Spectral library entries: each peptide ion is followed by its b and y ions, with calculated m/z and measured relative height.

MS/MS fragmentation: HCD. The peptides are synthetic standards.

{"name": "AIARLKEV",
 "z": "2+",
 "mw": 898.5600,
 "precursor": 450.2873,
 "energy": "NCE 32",
 "mz": [118.086, 185.128, 247.129, 375.224, 391.748, 412.267, 414.769, 525.351, 644.409, 653.446, 715.446, 782.488, 828.530],
 "relInt": [31, 25, 3, 4, 49, 16, 9, 9, 6, 68, 100, 17, 12],
 "annotation": ["y(1)", "b(2)", "y(2)", "y(3)", "b(7)^2+", "b(4)", "y(7)^2+", "b(5)", "y(5)", "b(6)", "y(6)", "b(7)", "y(7)"]}

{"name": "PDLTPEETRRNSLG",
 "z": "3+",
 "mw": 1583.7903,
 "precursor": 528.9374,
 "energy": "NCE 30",
 "mz": [213.087, 326.171, 402.228, 427.219, 466.749, 531.270, 579.797, 630.321, 686.863, 744.376],
 "relInt": [26, 8, 9, 3, 5, 1, 44, 31, 72, 100],
 "annotation": ["b(2)", "b(3)", "y(7)^2+", "b(4)", "y(8)^2+", "y(9)^2+", "y(10)^2+", "y(11)^2+", "y(12)^2+", "y(13)^2+"]}

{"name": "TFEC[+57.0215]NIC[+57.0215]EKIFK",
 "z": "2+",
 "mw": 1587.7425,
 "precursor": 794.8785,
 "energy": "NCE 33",
 "mz": [147.113, 249.123, 294.181, 378.166, 407.265, 526.284, 535.360, 538.197, 606.299, 652.240, 664.403, 670.820, 744.355, 765.324, 824.433, 925.354, 937.518, 1051.560, 1054.397, 1182.492, 1211.591, 1295.576, 1340.634, 1442.644],
 "relInt": [41, 100, 77, 29, 24, 1, 25, 7, 20, 7, 16, 22, 12, 11, 56, 2, 22, 29, 4, 3, 34, 10, 33, 3],
 "annotation": ["y(1)", "b(2)", "y(2)", "b(3)", "y(3)", "y(8)^2+", "y(4)", "b(4)", "y(9)^2+", "b(5)", "y(5)", "y(10)^2+", "y(11)^2+", "b(6)", "y(6)", "b(7)", "y(7)", "y(8)", "b(8)", "b(9)", "y(9)", "b(10)", "y(10)", "b(11)"]}

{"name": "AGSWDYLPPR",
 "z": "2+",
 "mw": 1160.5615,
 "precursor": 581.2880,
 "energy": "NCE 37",
 "mz": [129.066, 175.119, 216.098, 272.172, 369.224, 482.309, 517.204, 645.372, 760.399, 946.478, 1033.510, 1090.532],
 "relInt": [8, 33, 6, 11, 100, 33, 1, 55, 66, 12, 3, 4],
 "annotation": ["b(2)", "y(1)", "b(3)", "y(2)", "y(3)", "y(4)", "b(5)", "y(5)", "y(6)", "y(7)", "y(8)", "y(9)"]}

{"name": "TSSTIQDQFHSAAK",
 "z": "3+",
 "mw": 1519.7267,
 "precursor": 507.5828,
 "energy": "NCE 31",
 "mz": [147.113, 189.087, 218.150, 257.143, 276.119, 289.187, 376.219, 394.706, 452.220, 513.278, 516.249, 572.791, 623.315, 660.346, 666.831, 710.347, 788.405, 903.432, 1031.490, 1144.575],
 "relInt": [27, 99, 17, 3, 8, 15, 49, 3, 21, 38, 55, 83, 36, 38, 85, 31, 32, 100, 83, 18],
 "annotation": ["y(1)", "b(2)", "y(2)", "y(5)^2+", "b(3)", "y(3)", "y(4)", "y(7)^2+", "y(8)^2+", "y(5)", "y(9)^2+", "y(10)^2+", "y(11)^2+", "y(6)", "y(12)^2+", "y(13)^2+", "y(7)", "y(8)", "y(9)", "y(10)"]}

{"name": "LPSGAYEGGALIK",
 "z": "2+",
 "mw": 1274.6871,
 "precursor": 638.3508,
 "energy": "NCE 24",
 "mz": [147.113, 211.144, 260.197, 298.176, 355.198, 373.281, 426.235, 533.282, 558.361, 581.809, 589.298, 687.404, 718.341, 850.467, 903.421, 921.504, 978.525, 1016.505, 1065.557, 1129.589, 1162.610],
 "relInt": [7, 11, 4, 4, 2, 1, 7, 2, 7, 100, 3, 7, 2, 13, 4, 3, 8, 6, 22, 3, 3],
 "annotation": ["y(1)", "b(2)", "y(2)", "b(3)", "b(4)", "y(3)", "b(5)", "y(11)^2+", "y(6)", "y(12)^2+", "b(6)", "y(7)", "b(7)", "y(8)", "b(10)", "y(9)", "y(10)", "b(11)", "y(11)", "b(12)", "y(12)"]}

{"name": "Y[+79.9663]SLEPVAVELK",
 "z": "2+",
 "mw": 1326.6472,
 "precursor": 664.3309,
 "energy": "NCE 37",
 "mz": [147.113, 260.197, 331.069, 378.237, 389.239, 444.153, 488.308, 559.345, 573.196, 658.413, 755.466, 884.509, 997.593, 1084.625],
 "relInt": [10, 18, 30, 10, 20, 4, 19, 33, 3, 10, 100, 16, 6, 2],
 "annotation": ["y(1)", "y(2)", "b(2)", "y(7)^2+", "y(3)", "b(3)", "y(4)", "y(5)", "b(4)", "y(6)", "y(7)", "y(8)", "y(9)", "y(10)"]}

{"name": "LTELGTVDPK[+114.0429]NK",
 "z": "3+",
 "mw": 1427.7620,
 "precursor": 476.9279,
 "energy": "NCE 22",
 "mz": [131.081, 215.139, 261.156, 300.677, 344.182, 358.190, 407.725, 457.266, 458.248, 486.759, 503.294, 514.287, 543.301, 584.814, 600.346, 607.822, 615.335, 658.346, 714.403, 715.373, 814.442, 829.430, 915.489, 972.511, 1085.595],
 "relInt": [2, 71, 10, 80, 25, 12, 7, 13, 43, 33, 4, 4, 44, 2, 100, 56, 16, 64, 4, 46, 17, 14, 8, 18, 2],
 "annotation": ["y(2)^2+", "b(2)", "y(2)", "y(4)^2+", "b(3)", "y(5)^2+", "y(6)^2+", "b(4)", "y(7)^2+", "y(8)^2+", "y(3)", "b(5)", "y(9)^2+", "b(10)^2+", "y(4)", "y(10)^2+", "b(6)", "y(11)^2+", "b(7)", "y(5)", "y(6)", "b(8)", "y(7)", "y(8)", "y(9)"]}

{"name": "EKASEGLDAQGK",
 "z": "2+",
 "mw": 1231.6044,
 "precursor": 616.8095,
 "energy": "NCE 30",
 "mz": [147.113, 204.134, 258.145, 329.182, 332.193, 403.230, 416.214, 518.257, 545.257, 552.288, 688.362, 715.362, 817.405, 830.389, 904.437, 975.474, 1029.485],
 "relInt": [22, 29, 17, 28, 9, 27, 3, 19, 11, 27, 48, 4, 26, 5, 59, 100, 5],
 "annotation": ["y(1)", "y(2)", "b(2)", "b(3)", "y(3)", "y(4)", "b(4)", "y(5)", "b(5)", "y(11)^2+", "y(7)", "b(7)", "y(8)", "b(8)", "y(9)", "y(10)", "b(10)"]}

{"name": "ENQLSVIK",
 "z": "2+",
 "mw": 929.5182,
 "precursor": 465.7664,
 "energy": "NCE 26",
 "mz": [147.113, 244.093, 260.197, 344.224, 359.265, 372.151, 401.245, 446.297, 485.235, 559.381, 687.440, 801.483],
 "relInt": [38, 6, 32, 4, 17, 5, 3, 100, 1, 49, 30, 5],
 "annotation": ["y(1)", "b(2)", "y(2)", "y(6)^2+", "y(3)", "b(3)", "y(7)^2+", "y(4)", "b(4)", "y(5)", "y(6)", "y(7)"]}